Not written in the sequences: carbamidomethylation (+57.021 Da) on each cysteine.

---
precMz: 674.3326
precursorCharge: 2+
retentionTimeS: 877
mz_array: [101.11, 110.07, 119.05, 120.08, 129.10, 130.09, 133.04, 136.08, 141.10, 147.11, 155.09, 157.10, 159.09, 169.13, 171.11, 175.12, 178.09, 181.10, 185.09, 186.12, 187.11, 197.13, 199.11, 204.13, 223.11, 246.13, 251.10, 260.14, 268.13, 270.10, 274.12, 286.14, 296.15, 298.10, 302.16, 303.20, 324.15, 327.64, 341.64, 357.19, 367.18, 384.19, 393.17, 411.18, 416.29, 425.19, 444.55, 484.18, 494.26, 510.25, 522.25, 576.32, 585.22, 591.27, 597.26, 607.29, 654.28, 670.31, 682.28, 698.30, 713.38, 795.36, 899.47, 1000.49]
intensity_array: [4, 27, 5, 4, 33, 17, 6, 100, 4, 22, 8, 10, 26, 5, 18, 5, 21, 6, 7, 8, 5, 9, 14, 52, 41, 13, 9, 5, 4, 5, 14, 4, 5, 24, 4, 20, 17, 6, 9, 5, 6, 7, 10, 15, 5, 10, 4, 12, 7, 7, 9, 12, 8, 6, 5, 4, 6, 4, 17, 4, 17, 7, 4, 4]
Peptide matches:
* YSPTWHCIVGK: 99%
Theoretical neutral mass: 1346.6441 Da
Mass error: +4.8 ppm
Matched intensity: 81%
Bond coverage: 9 of 10
Measured neutral mass: 1346.651 Da
Stretches of unproven order: Y1-S2
Fragment ions:
- K immonium, 101.11
- H immonium, 110.07
- y1-H2O, 129.10
- y1-NH3, 130.09
- C(cam) immonium, 133.04
- Y immonium, 136.08
- y1, 147.11
- int. VG, 157.10
- W immonium, 159.09
- int. PT-CO, 171.11
- int. PT-H2O, 181.10
- int. SP, 185.09
- y2-H2O, 186.12
- y2-NH3, 187.11
- int. PT, 199.11
- y2, 204.13
- a2, 223.11
- int. CI-CO, 246.13
- b2, 251.10
- int. SPT-H2O, 268.13
- int. HC-CO, 270.10
- int. CI, 274.12
- int. SPT, 286.14
- int. HC, 298.10
- y3, 303.20
- int. WH, 324.15
- y6^2+, 357.19
- int. HCI, 411.18
- y4, 416.29
- int. TWH, 425.19
- int. WHC, 484.18
- int. HCIV, 510.25
- int. PTWH, 522.25
- y5, 576.32
- int. TWHC, 585.22
- int. WHCI, 597.26
- int. PTWHC, 682.28
- y6, 713.38
- int. PTWHCI, 795.36
- y7, 899.47
- y8, 1000.49

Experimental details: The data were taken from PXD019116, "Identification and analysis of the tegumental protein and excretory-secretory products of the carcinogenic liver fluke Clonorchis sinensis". The study covers Rattus norvegicus and Clonorchis sinensis. Sample conditions: time: adult stage. Protease used: trypsin. The experiment used LTQ Orbitrap Elite as its mass spectrometer.